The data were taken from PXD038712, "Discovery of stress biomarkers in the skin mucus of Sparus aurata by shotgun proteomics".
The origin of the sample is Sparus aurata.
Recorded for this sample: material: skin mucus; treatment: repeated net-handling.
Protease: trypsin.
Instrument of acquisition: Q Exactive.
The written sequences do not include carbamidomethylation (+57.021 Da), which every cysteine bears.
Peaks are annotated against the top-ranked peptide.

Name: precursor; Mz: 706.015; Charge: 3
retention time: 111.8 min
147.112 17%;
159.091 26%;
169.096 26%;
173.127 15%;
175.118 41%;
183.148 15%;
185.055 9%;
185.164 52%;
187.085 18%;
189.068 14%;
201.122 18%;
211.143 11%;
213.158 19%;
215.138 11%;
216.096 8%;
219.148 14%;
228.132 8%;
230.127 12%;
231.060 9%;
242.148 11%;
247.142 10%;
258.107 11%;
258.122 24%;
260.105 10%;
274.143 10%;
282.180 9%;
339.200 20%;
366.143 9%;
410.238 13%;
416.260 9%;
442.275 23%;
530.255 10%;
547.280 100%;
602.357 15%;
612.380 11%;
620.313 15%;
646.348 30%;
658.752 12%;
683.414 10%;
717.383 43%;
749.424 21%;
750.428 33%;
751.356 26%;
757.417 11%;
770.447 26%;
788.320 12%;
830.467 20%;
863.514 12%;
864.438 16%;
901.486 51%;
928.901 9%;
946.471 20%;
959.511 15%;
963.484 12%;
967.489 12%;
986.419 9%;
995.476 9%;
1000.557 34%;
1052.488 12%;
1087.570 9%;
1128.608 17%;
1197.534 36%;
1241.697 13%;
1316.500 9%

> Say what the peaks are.
mz,ion
547.280,y5
717.383,y7
175.118,y1
646.348,y6
159.091,immonium W
258.122,b2
830.467,y8
959.511,y9
230.127,a2
788.320,b7
530.255,y5-NH3
274.143,y5++
1087.570,y10

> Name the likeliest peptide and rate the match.
AWADTQDLQQELAVPSSTR
Certainty: 99%

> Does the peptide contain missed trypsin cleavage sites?
Missed sites: 0.